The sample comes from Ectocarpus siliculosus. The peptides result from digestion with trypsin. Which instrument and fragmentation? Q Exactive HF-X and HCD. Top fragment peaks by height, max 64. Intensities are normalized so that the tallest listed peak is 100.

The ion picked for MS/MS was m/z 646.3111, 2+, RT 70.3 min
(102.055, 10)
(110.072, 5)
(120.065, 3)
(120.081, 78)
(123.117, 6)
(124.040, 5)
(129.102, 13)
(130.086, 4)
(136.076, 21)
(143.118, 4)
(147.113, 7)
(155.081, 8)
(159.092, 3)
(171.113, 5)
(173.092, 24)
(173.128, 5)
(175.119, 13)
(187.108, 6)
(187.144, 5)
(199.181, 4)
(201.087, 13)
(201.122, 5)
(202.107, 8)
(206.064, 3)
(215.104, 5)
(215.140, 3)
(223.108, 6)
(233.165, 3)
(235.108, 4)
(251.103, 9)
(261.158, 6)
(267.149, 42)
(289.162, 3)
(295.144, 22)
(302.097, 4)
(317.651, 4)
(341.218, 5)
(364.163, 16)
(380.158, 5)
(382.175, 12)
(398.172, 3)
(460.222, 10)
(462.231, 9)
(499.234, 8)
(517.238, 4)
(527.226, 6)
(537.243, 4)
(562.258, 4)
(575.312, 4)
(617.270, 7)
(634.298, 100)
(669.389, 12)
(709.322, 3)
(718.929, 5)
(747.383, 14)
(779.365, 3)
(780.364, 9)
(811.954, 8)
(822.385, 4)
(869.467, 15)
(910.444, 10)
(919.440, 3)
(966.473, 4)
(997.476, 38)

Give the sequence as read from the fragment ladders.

In neutral form, the 2+ precursor at m/z 646.3111 has a mass of 1290.608 Da.

y series read C-terminus first; origin at water plus a proton (19.018):
y1 175.119: +156.101 = R
y(n) 537.243: +362.124 = an unread stretch
y(n) 634.298: +97.055 = P
y(n) 747.383: +113.085 = L/I
y(n) 910.444: +163.061 = Y
y(n) 997.476: +87.032 = S
Last y ion to MH+: 294.14 = a mass that would fit F + F

We read the b series from the N-terminus, starting from a proton (1.007):
b2 295.144: +294.137 = a mass that would fit F + F
b3 382.175: +87.031 = S

That gives [gap 294.137]SYLP[gap 362.124]R; these steps do not settle the rest. Leu and Ile weigh the same, so both are written L.

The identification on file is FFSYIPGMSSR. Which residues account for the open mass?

FF weighs 294.137, for the gap of 294.137.
GMSS weighs 362.126, for the gap of 362.124.
Peptide mass: 1290.607 Da (calculated).

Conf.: 99%
Peak identities:
immonium F: 120.081
immonium Y: 136.076
int. PG: 155.081
y1: 175.119
int. SY-CO: 223.108
int. FS: 235.108
int. SY: 251.103
a2: 267.149
b2: 295.144
y6(2+): 317.651
b3-H2O: 364.163
int. FSY-H2O: 380.158
b3: 382.175
int. FSY: 398.172
b4-H2O: 527.226
y5: 537.243
y6-NH3: 617.270
y6: 634.298
y7: 747.383
y8: 910.444
y9: 997.476